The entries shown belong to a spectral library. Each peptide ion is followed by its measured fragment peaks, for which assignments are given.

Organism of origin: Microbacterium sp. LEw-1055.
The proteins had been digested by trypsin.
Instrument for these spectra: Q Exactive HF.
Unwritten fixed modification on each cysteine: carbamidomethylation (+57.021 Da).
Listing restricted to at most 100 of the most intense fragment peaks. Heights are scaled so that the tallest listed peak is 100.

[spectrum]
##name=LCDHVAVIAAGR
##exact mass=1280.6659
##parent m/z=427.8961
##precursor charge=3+
      m/z      相対強度        帰属
=============================
 110.0717        58    imm(H)
 112.0872        17 imm(R-NH3)
 115.0868        30
 129.1030        17
 157.1338        22
 158.0922        23    y1-NH3
 175.1186        93        y1
 213.3230        30
 303.1765        19        y3
 374.2138       100        y4
 487.2982        27        y5
 526.2081        20        b4
 696.3212        44
1251.2076        17
Confidence: confident, 99%

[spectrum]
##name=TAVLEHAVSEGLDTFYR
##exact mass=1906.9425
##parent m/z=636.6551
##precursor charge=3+
      m/z      相対強度        帰属
=============================
 136.0754         5    imm(Y)
 143.1174        18 internal AV-CO
 145.0970       100        a2
 158.0926         5    y1-NH3
 171.0763         4
 171.1127         4 internal AV
 173.0919        59        b2
 175.1193        23        y1
 185.1636         7 internal VL-CO
 189.0882         4 internal SE-CO
 209.1026        19 internal HA
 213.1591         4 internal VL
 217.0817        12 internal SE
 221.1034         4
 249.0972         6 internal EH-H2O
 267.1075        15 internal EH
 272.1594         6        b3
 274.1041         4 internal SEG
 290.1598         6
 321.1524         7    y2-NH3
 338.1448        12 internal EHA
 338.1841         4        y2
 366.1411         4
 380.1924         7 internal LEH
 451.2287         6 internal LEHA
 485.2516         7        y3
 550.3000        15
 586.3002        29        y4
 651.3447         4        b6
 683.3190         4    y5-H2O
 701.3264        29        y5
 722.3795        11        b7
 821.4535         4        b8
 871.4271        17        y7
1087.4955        15        y9
1088.5243        10
1186.5708        12       y10
1257.5990         5       y11
1258.6205         4
Confidence: confident, 99%